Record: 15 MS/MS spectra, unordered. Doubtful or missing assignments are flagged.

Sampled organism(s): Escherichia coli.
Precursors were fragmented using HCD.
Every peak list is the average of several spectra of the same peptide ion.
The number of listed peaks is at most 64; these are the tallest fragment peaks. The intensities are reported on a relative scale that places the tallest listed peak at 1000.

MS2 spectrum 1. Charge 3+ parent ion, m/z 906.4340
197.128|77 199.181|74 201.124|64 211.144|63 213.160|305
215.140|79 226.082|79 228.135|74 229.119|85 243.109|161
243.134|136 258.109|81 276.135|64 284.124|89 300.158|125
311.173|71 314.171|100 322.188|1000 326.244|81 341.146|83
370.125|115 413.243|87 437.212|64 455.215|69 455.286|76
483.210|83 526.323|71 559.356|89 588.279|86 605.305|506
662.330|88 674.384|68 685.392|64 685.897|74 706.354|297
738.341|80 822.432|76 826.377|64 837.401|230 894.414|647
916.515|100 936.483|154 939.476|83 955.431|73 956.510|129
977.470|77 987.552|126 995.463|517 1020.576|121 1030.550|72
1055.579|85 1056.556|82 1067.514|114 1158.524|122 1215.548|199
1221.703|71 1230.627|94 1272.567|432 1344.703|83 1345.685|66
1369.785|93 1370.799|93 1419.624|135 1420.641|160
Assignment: VLIEATSNQVNQ[Deamidated]FGGYTGMTPADFR, probability 65% or VLIEATSNQVN[Deamidated]QFGGYTGMTPADFR, probability 30%
Positional isomers that this scan does not fully resolve.
Matched peaks, assuming the first: 213.160 b2, 215.140 IE-28 internal, 228.135 QV internal, 243.109 NQ internal, 243.134 IE internal, 284.124 PAD internal, 314.171 IEA internal, 322.188 y2, 326.244 b3, 437.212 y3, 455.286 b4, 526.323 b5, 588.279 y5-17, 605.305 y5, 706.354 y6, 837.401 y7, 894.414 y8, 939.476 b9-17, 956.510 b9, 995.463 y9, 1055.579 b10, 1158.524 y10, 1215.548 y11, 1272.567 y12, 1419.624 y13, 1420.641 y13 M+1

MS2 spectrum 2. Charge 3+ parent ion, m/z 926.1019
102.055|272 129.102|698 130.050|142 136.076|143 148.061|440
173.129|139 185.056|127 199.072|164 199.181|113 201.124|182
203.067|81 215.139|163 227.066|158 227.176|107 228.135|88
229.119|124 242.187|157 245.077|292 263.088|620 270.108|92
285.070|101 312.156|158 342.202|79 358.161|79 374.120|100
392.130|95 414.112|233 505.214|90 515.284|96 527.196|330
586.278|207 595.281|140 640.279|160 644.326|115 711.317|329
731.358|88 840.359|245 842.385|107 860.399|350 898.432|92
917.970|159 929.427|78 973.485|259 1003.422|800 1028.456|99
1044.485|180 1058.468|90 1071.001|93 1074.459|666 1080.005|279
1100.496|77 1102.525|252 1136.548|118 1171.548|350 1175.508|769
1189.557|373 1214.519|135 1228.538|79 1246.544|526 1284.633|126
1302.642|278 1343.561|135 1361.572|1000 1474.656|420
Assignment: IKASDESELESLLDATAYEALLEDE with a sodium ion in place of a proton (+21.982 Da); the site is not settled, probability 99%
Matched peaks: 102.055 imm. E, 130.050 y1-18, 136.076 imm. Y, 148.061 y1, 173.129 SL-28 internal, 185.056 SD-18 internal, 199.181 LL-28 internal, 201.124 SL internal, 203.067 SD internal, 227.176 LL internal, 229.119 LD internal, 242.187 b2, 245.077 y2-18, 263.088 y2, 342.202 LLD internal, 414.112 y3, 515.284 b5, 527.196 y4, 586.278 b11-18(2+), 595.281 b11(2+), 640.279 y5, 644.326 b6, 711.317 y6, 731.358 b7, 840.359 y7, 842.385 b8-18, 860.399 b8, 973.485 b9, 1003.422 y8, 1074.459 y9, 1102.525 b10, 1171.548 b11-18, 1175.508 y10, 1189.557 b11, 1228.538 y11-18, 1246.544 y11, 1284.633 b12-18, 1302.642 b12, 1343.561 y12-18, 1361.572 y12, 1474.656 y13

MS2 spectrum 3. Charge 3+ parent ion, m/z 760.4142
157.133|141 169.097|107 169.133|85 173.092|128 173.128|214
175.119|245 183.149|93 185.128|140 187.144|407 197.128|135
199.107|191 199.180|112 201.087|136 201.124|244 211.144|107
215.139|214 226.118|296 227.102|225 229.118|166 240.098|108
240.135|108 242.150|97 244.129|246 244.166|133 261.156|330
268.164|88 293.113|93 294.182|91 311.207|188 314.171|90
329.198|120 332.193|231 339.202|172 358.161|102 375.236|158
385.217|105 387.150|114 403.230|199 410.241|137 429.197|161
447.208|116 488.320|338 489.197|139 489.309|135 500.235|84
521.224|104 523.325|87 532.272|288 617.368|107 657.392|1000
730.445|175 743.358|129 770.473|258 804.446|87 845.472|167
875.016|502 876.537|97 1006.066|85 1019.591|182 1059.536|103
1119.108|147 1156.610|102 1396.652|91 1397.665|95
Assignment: [Acetyl]-PEFDPILLRPVDDLELTVR, probability 99%
PTMs: acetylation on the N-terminus | Order not shown by the fragments: P1-E2, F3-D4, P5-R9, P10-D12, T17-V18
Matched peaks: 175.119 y1, 375.236 y3, 488.320 y4, 617.368 y5, 730.445 y6, 845.472 y7, 875.016 y15(2+), 1006.066 y17(2+), 1156.610 y10

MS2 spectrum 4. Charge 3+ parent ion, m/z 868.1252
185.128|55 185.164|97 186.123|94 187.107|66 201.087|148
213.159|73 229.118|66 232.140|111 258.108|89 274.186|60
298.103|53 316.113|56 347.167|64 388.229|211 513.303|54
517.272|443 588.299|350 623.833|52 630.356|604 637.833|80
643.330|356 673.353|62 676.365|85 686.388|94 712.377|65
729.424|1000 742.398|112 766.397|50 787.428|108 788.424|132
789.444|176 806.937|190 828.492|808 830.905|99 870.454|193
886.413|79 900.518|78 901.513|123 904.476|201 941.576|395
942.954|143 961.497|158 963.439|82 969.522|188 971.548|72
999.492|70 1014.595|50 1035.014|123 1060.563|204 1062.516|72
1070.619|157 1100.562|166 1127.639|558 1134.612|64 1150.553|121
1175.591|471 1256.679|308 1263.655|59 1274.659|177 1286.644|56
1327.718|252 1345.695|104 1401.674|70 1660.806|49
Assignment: LVK[Carboxymethyl]DYLDGVDVAEGELVVLENVR, probability 99%
PTMs: carboxymethylation on K3 | Order not shown by the fragments: L1-V2, K3-V11, V22-R23
Matched peaks: 185.164 a2, 201.087 AE internal, 213.159 b2, 229.118 LD internal, 258.108 AEG internal, 274.186 y2, 298.103 EGE-18 internal, 316.113 EGE internal, 388.229 y3, 517.272 y4, 630.356 y5, 729.424 y6, 828.492 y7, 941.576 y8, 1070.619 y9, 1127.639 y10, 1256.679 y11, 1327.718 y12

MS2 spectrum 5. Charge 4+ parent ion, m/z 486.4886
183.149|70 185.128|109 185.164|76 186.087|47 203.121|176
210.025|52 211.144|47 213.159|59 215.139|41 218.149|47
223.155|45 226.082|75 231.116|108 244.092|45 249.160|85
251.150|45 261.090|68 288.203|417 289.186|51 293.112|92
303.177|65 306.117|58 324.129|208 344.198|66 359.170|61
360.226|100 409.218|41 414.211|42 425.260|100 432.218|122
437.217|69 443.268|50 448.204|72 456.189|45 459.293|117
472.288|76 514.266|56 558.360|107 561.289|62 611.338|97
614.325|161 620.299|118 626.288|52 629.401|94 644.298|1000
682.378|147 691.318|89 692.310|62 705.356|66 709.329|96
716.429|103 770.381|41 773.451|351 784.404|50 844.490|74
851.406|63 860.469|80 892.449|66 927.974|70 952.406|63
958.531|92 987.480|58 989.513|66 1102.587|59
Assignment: QAGFSFAM[Oxidation]ENAGSAVVAAAK, probability 99%
PTMs: oxidation on M8 | Order not shown by the fragments: Q1-F4, S5-A7, M8-E9, A19-K20
Matched peaks: 218.149 y2, 289.186 y3, 360.226 y4, 459.293 y5, 558.360 y6, 629.401 y7, 691.318 b7-18, 692.310 b7-17, 709.329 b7, 716.429 y8, 770.381 y16(2+), 773.451 y9, 844.490 y10, 958.531 y11

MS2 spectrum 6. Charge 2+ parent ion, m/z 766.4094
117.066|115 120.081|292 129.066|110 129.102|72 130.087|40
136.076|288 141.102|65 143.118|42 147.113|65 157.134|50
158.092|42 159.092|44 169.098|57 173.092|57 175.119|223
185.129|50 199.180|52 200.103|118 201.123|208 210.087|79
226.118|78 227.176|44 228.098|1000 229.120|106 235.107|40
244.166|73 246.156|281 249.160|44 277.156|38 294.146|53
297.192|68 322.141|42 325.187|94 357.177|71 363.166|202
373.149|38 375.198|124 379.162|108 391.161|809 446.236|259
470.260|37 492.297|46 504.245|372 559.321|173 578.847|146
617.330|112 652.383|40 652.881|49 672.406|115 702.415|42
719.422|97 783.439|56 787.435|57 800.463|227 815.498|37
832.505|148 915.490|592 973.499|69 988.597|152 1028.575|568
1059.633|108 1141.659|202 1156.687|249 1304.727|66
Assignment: [Formyl]-AQYLIDQLLAEAR, probability 99%
PTMs: formylation on the N-terminus | Order not shown by the fragments: A1-Q2
Matched peaks: 136.076 imm. Y, 157.134 LA-28 internal, 158.092 y1-17, 175.119 y1, 185.129 LA internal, 199.180 LI-28 internal, 200.103 a2, 201.123 ID-28 internal, 210.087 b2-18, 227.176 LI internal, 228.098 b2, 229.120 ID internal, 246.156 y2, 249.160 YL-28 internal, 277.156 YL internal, 357.177 IDQ internal, 363.166 a3, 373.149 b3-18, 375.198 y3, 391.161 b3, 446.236 y4, 470.260 LIDQ internal, 504.245 b4, 559.321 y5, 617.330 b5, 672.406 y6, 783.439 y7-17, 800.463 y7, 915.490 y8, 973.499 b8, 1028.575 y9, 1141.659 y10, 1304.727 y11

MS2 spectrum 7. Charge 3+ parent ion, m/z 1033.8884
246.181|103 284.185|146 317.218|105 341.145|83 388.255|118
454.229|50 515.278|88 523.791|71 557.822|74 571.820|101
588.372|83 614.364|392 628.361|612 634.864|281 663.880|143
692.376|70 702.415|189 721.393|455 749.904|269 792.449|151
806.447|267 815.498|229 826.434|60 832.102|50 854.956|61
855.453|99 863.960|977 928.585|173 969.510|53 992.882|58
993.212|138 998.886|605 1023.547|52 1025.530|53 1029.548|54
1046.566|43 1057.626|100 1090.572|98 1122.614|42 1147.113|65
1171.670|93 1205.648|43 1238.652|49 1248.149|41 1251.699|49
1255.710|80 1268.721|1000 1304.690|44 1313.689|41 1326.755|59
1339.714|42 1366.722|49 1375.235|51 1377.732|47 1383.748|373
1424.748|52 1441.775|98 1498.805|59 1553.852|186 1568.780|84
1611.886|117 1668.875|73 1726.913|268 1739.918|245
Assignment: KLQQYREM[Carbamidomethyl]LIADGIDPNELLNSLAAVK, probability 65% or [Carbamidomethyl]-KLQQYREMLIADGIDPNELLNSLAAVK, probability 20% or K[Carbamidomethyl]LQQYREMLIADGIDPNELLNSLAAVK, probability 10%
Positional isomers that this scan does not fully resolve.
Matched peaks, assuming the first: 246.181 y2, 317.218 y3, 341.145 PNE internal, 388.255 y4, 454.229 PNEL internal, 588.372 y6, 634.864 y12(2+), 692.376 y13(2+), 702.415 y7, 815.498 y8, 826.434 y16-17(2+), 928.585 y9, 1057.626 y10, 1171.670 y11, 1251.699 y12-17, 1268.721 y12, 1366.722 y13-17, 1383.748 y13, 1553.852 y15, 1668.875 y16, 1739.918 y17

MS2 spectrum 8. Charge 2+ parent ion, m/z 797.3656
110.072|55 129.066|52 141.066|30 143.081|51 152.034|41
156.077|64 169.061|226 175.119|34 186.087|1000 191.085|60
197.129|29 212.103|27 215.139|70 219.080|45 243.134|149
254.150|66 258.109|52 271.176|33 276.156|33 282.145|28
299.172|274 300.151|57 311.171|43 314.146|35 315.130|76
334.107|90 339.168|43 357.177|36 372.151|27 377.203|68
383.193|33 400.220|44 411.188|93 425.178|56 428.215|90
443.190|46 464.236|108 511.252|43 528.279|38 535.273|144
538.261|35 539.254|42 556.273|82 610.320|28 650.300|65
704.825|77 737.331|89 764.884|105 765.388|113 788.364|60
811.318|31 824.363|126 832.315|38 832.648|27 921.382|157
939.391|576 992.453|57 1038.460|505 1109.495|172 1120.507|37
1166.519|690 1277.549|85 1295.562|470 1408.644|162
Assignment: GQIEGAVS[Formyl]SSDASTEK, probability 98%
PTMs: formylation on S8 | Order not shown by the fragments: G1-Q2, E15-K16
Matched peaks: 129.066 GA internal, 169.061 b2-17, 186.087 b2, 215.139 IE-28 internal, 243.134 IE internal, 258.109 EGA internal, 271.176 a3, 276.156 y2, 282.145 b3-17, 299.172 b3, 300.151 IEG internal, 357.177 EGAV internal, 377.203 y3, 400.220 a4, 411.188 b4-17, 428.215 b4, 464.236 y4, 528.279 a6, 535.273 y5, 538.261 b6-18, 556.273 b6, 650.300 y6, 704.825 y14(2+), 737.331 y7, 788.364 p-18(2+), 824.363 y8, 921.382 y9-18, 939.391 y9, 1038.460 y10, 1109.495 y11, 1166.519 y12, 1277.549 y13-18, 1295.562 y13, 1408.644 y14

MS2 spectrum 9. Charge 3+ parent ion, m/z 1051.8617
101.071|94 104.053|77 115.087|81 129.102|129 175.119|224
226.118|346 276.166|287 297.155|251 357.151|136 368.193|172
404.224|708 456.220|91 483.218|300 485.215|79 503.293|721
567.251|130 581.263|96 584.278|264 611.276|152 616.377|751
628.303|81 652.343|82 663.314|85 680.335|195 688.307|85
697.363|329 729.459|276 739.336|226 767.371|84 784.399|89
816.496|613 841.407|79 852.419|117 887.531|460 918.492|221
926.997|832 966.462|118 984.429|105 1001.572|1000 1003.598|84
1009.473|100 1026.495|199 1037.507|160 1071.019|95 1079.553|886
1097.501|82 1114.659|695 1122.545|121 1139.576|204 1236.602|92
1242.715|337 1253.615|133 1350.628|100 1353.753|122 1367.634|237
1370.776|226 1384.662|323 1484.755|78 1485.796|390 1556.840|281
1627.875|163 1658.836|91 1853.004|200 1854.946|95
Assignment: QNNQISGGQLGGM[Oxidation]PQAADQQLNASIIVQTR, probability 99%
PTMs: oxidation on M13 | Order not shown by the fragments: Q1-N3, I5-M13, P14-Q15
Matched peaks: 101.071 a1, 104.053 imm. M, 175.119 y1, 226.118 PQ internal, 276.166 y2, 297.155 PQA internal, 357.151 b3, 368.193 PQAA internal, 404.224 y3, 483.218 PQAAD internal, 485.215 b4, 503.293 y4, 581.263 b5-17, 611.276 PQAADQ internal, 616.377 y5, 729.459 y6, 816.496 y7, 887.531 y8, 918.492 y17-17(2+), 926.997 y17(2+), 1001.572 y9, 1114.659 y10, 1242.715 y11, 1353.753 y12-17, 1370.776 y12, 1485.796 y13, 1556.840 y14, 1627.875 y15, 1853.004 y17

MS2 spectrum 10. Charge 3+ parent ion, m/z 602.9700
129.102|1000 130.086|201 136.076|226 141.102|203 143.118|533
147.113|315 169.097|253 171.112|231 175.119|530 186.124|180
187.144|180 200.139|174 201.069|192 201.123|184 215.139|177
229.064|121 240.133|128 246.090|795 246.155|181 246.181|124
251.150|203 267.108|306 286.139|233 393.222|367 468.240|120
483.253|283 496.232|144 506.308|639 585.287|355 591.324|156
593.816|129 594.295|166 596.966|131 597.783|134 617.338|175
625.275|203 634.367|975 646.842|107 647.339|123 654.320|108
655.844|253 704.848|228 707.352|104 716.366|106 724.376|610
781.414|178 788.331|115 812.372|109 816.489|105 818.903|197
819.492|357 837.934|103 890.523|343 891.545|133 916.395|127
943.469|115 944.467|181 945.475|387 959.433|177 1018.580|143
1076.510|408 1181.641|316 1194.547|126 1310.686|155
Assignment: MNLHEYQAK[Carboxymethyl]QLFAR, probability 99%
PTMs: carboxymethylation on K9 | Order not shown by the fragments: M1-N2, L3-H4, A8-K9
Matched peaks: 136.076 imm. Y, 175.119 y1, 229.064 b2-17, 246.090 b2, 246.155 y2, 393.222 y3, 468.240 a4, 496.232 b4, 506.308 y4, 596.966 p-18(3+), 617.338 y5-17, 625.275 b5, 634.367 y5, 781.414 y12(2+), 788.331 b6, 916.395 b7

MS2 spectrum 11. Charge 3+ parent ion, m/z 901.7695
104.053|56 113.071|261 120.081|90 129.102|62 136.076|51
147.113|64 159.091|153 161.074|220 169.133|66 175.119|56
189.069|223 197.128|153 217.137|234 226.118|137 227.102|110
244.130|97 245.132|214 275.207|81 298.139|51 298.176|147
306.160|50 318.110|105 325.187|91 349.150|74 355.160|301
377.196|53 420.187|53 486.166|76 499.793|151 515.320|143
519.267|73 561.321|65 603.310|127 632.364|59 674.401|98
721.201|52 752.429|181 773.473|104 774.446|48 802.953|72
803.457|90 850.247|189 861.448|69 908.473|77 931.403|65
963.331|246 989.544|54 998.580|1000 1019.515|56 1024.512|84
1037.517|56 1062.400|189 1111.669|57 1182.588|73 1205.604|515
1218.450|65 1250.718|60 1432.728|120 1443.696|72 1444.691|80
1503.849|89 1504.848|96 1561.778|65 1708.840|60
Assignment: ECSHYCELVSSPEQIPQVLAIAMR, probability 90%
PTMs: none | Order not shown by the fragments: E1-Q14, P16-Q17, A20-I21
Matched peaks: 104.053 imm. M, 136.076 imm. Y, 175.119 y1, 306.160 y2, 325.187 PQV internal, 355.160 PEQ internal, 377.196 y3, 499.793 y9(2+), 561.321 y5, 674.401 y6, 773.473 y7, 998.580 y9, 1111.669 y10

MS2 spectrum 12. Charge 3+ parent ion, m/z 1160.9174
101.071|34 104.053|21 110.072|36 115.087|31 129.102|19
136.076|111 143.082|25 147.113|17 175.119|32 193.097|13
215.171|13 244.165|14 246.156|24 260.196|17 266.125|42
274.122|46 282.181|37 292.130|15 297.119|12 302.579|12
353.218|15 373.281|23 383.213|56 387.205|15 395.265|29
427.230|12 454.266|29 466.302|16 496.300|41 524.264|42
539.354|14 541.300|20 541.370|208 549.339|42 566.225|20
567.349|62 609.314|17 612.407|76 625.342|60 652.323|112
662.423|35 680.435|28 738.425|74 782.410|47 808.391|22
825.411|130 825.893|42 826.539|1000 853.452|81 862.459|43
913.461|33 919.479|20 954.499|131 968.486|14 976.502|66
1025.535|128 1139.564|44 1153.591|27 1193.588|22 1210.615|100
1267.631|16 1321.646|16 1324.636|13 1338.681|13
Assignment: RFC[Carbamidomethyl]LPNSRVM[Oxidation]IHQPLGGYQGQATDIEIHAR, probability 85% or something else, probability 15%
PTMs: carbamidomethylation on C3 and oxidation on M10 | Order not shown by the fragments: R1-Q13, P14-L15, G16-Y18
Matched peaks: 101.071 imm. Q, 104.053 imm. M, 110.072 imm. H, 136.076 imm. Y, 175.119 y1, 246.156 y2, 383.213 y3, 427.230 y7(2+), 496.300 y4, 625.342 y5, 738.425 y6, 808.391 y15(2+), 853.452 y7, 913.461 y17(2+), 954.499 y8, 968.486 y18-18(2+), 1025.535 y9, 1153.591 y10, 1193.588 y11-17, 1210.615 y11, 1321.646 y12-17, 1338.681 y12

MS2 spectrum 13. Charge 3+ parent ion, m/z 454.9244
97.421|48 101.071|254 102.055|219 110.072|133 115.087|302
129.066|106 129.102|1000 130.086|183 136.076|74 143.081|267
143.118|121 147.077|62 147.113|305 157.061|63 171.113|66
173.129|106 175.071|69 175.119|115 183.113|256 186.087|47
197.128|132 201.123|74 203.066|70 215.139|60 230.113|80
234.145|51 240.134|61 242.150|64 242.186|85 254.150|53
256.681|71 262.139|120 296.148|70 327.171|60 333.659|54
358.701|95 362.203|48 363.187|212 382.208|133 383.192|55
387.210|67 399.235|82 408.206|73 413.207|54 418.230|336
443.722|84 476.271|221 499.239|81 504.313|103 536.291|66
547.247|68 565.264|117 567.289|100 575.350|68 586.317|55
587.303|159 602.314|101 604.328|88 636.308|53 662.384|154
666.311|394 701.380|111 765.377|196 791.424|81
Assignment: LKQGI[Dioxidation]ESATQKK, probability 90%
PTMs: dioxidation on I5 | Order not shown by the fragments: L1-K2, Q3-I5, T9-K11
Matched peaks: 101.071 imm. Q, 102.055 imm. E, 129.102 y1-18, 130.086 y1-17, 147.113 y1, 242.186 b2, 387.210 y7-18(2+), 504.313 y4, 575.350 y5, 662.384 y6, 701.380 b6, 791.424 y7

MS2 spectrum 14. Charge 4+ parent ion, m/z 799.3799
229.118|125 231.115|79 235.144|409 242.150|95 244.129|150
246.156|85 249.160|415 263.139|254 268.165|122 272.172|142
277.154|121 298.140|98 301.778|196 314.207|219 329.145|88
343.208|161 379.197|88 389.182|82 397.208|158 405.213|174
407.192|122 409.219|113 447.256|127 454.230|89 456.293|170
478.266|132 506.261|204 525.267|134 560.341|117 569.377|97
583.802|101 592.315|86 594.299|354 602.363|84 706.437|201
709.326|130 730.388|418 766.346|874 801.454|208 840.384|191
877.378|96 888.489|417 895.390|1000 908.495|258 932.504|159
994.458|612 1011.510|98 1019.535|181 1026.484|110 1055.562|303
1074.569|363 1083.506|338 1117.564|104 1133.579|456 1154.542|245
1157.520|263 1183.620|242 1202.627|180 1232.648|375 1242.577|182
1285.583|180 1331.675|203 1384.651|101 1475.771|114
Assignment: FGLS[Phospho]LVRALQGEQGVVECAYVEGDGQYAR, probability 80% or FGLSLVRALQGEQGVVECAY[Phospho]VEGDGQYAR, probability 10%
Positional isomers that this scan does not fully resolve.
Matched peaks, assuming the first: 246.156 y2, 409.219 y3, 454.230 b8-17(2+), 594.299 y5, 709.326 y6, 766.346 y7, 877.378 y8-18, 895.390 y8, 994.458 y9, 1157.520 y10, 1384.651 b26-18(2+)

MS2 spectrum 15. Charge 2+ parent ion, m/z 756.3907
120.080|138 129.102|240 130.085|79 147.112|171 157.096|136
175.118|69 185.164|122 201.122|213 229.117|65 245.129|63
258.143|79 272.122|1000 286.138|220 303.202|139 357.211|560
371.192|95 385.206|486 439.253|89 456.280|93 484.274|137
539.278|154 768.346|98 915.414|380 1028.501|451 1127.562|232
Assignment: VGDIVIFNDG[Oxidation]YGVK, probability 99%
PTMs: oxidation on G10 | Order not shown by the fragments: V1-G2, N8-D9, G10-Y11, G12-V13
Matched peaks: 120.080 imm. F, 129.102 a2, 130.085 y1-17, 147.112 y1, 157.096 b2, 201.122 DI-28 internal, 229.117 DI internal, 272.122 b3, 286.138 GDI internal, 303.202 y3, 357.211 a4, 385.206 b4, 456.280 a5, 484.274 b5, 539.278 y5, 768.346 y7, 915.414 y8, 1028.501 y9, 1127.562 y10